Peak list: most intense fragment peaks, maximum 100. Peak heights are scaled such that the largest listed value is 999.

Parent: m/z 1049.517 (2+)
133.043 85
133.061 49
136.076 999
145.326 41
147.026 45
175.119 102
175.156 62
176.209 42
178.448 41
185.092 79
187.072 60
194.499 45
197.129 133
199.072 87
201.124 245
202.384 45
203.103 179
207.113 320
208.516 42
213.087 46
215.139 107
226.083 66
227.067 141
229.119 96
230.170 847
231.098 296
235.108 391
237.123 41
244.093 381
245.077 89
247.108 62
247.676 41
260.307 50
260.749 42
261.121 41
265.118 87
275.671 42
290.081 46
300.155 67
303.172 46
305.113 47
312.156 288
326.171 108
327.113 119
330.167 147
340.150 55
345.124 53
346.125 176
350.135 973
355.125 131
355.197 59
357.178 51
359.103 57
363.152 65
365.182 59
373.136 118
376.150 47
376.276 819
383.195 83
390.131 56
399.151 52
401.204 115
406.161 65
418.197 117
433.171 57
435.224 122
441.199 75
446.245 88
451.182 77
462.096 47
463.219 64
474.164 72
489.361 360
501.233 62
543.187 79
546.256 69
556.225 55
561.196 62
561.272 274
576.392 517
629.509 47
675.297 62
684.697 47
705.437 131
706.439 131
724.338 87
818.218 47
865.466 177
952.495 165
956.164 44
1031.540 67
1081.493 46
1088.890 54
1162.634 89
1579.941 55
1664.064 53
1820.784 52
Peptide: YADLTEDQLPSC[Carbamidomethyl]ESLK[TMT6plex] (confidence 99%)
Elemental formula: C87[13C]4H145N20[15N]O33S
Matched intensity: 59%
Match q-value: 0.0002
Protein: Phosphoglycerate mutase 1 (Pgam1, Q9DBJ1)
Residues: 142-157
Protein's organism: Mus musculus
Labelled peaks:
- 133.04: immonium C(cam)
- 136.08: immonium Y
- 207.11: a_2
- 230.17: tag ion
- 235.11: b_2
- 300.16: internal ADL
- 312.16: internal DLT-H2O
- 327.11: internal PSC[Carbamidomethyl]-H2O
- 330.17: internal DLT
- 345.12: internal PSC[Carbamidomethyl]
- 346.13: internal TED
- 350.14: b_3
- 355.13: internal EDQ-H2O
- 357.18: internal DQL
- 373.14: internal EDQ
- 376.28: y_1
- 401.20: internal ADLT
- 435.22: a_4
- 463.22: b_4
- 474.16: internal PSC[Carbamidomethyl]E
- 489.36: y_2
- 546.26: b_5-H2O
- 561.20: internal PSC[Carbamidomethyl]ES
- 576.39: y_3
- 675.30: b_6-H2O
- 705.44: y_4
- 865.47: y_5
- 952.50: y_6
- 1031.54: y_7-H2O
- 1162.63: y_8

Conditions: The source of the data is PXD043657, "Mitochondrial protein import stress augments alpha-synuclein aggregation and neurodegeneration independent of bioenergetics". The sample under study is from Mus musculus. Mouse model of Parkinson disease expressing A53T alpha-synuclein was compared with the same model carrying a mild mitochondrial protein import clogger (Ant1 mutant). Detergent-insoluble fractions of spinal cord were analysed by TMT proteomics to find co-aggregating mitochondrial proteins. Experimental condition: material: spinal cord, Triton X-100 insoluble fraction; extract: 0.5% Triton X-100 insoluble fraction. Protease for the digest: trypsin. Mass spectrometer used: Orbitrap Fusion Lumos.